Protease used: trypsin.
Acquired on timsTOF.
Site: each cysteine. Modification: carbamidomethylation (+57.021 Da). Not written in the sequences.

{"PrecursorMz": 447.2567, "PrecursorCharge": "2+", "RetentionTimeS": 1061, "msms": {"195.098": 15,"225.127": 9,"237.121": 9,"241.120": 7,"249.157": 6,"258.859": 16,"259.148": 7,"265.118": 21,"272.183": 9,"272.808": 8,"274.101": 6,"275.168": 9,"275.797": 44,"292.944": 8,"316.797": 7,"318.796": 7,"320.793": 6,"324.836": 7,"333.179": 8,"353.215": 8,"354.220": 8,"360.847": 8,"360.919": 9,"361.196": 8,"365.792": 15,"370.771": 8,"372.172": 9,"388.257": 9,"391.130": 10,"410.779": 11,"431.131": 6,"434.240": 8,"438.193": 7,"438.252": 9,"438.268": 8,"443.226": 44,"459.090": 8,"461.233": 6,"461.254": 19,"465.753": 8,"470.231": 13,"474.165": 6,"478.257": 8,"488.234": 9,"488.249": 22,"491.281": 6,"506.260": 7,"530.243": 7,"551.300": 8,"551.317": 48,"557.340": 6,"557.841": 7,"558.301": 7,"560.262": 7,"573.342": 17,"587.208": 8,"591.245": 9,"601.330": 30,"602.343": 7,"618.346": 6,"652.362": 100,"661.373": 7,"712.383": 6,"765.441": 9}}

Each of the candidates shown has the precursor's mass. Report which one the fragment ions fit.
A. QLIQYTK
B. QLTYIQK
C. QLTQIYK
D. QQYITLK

QLTYIQK, listed as B. For the b and y ions, the match counts are 2 for A, 6 for B, 3 for C and 1 for D.

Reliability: strong, 95%
Matched peaks: y5 (652.362); y4 (551.317); b5-H2O (601.330); b4-H2O (488.249); y3 (388.257); y6 (765.441); y2 (275.168); parent-H2O(2+) (438.252); b2-NH3 (225.127); b4 (506.260); int LTYI (491.281)